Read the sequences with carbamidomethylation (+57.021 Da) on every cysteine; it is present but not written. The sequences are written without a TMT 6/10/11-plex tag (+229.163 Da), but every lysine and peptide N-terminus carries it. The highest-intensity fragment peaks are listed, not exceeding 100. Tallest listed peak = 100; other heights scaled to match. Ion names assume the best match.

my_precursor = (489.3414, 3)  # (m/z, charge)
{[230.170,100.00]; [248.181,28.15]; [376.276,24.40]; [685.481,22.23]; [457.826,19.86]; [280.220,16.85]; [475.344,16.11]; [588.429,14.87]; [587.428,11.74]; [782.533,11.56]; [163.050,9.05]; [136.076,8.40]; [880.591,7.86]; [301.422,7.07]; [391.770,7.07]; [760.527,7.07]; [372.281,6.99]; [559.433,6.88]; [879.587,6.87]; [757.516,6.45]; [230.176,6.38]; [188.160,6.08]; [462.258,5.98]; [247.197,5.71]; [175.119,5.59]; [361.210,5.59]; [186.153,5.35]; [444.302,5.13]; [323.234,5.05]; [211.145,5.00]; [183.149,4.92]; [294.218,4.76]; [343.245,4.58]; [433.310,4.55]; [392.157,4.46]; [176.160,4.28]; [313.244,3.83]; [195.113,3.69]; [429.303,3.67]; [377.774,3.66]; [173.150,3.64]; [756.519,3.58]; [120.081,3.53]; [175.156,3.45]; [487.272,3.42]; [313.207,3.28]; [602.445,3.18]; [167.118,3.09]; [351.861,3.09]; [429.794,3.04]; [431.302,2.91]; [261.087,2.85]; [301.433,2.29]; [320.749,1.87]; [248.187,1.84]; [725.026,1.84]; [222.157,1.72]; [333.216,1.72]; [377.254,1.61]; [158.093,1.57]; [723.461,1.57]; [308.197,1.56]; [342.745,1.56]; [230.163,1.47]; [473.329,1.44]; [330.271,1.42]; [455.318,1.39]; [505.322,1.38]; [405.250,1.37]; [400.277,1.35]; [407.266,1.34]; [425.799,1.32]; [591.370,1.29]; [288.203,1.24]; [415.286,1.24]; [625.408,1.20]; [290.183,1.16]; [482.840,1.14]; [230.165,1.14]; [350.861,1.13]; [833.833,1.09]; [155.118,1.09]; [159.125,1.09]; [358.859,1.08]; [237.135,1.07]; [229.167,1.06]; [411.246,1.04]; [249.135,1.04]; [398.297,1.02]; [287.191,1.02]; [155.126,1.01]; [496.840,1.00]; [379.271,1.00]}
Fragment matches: 376.28 y1; 475.34 y2; 588.43 y3; 685.48 y4; 343.25 y4²⁺; 229.17 y4³⁺; 782.53 y5; 391.77 y5²⁺; 879.59 y6; 587.43 b1; 294.22 b1²⁺; 342.75 b2²⁺; 559.43 a1; 308.20 internal-PPL; 405.25 internal-PPPL; 407.27 internal-PPLV; 230.17 whole tag
Sequence: KPPPLVK
Conf.: near certain, 99%
Precursor error: +1.6 ppm
Intensity explained: 45%
From protein: Protein piccolo (Pclo, Q9QYX7)
Neutral mass: 1465.002 Da
Order not shown by the fragments: none

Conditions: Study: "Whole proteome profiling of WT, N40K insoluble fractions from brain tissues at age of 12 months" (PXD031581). Sample source (organism): Mus musculus. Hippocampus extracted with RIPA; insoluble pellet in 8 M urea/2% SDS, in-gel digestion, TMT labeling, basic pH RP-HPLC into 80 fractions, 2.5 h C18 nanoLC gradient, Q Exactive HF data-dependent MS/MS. The proteins had been digested by trypsin. Instrument: Q Exactive HF, HCD.